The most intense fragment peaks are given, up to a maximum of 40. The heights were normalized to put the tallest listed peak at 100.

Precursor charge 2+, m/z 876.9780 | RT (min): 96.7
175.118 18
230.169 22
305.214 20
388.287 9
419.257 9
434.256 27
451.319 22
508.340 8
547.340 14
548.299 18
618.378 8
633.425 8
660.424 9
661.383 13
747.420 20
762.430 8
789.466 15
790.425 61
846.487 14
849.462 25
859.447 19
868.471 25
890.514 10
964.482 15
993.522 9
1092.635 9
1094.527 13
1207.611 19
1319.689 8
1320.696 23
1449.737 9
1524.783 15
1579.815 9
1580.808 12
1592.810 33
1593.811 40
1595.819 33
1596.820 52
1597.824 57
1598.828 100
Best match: [TMTpro]-ELLETWGSSSAIR - very high, 99%
Formula: C71[13C]7H126N18[15N]2O25 | Error: +2.0 ppm | Matched intensity: 16% | Precursor neutral mass: 1751.941 Da | Order taken from the database: W6-I12
Assigned peaks:
175.118,y1
305.214,intact tag
434.256,b1
547.340,b2
660.424,b3
789.466,b4
890.514,b5
964.482,y9
1319.689,y12

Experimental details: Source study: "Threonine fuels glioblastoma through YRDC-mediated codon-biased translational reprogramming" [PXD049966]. The sample derives from Homo sapiens. Conditions of this sample: strain: GSC456; material: glioblastoma stem cells; health: glioblastoma; fraction: 04. enzyme=trypsin. Peptides were fragmented with HCD and the spectra were recorded on Orbitrap Fusion Lumos.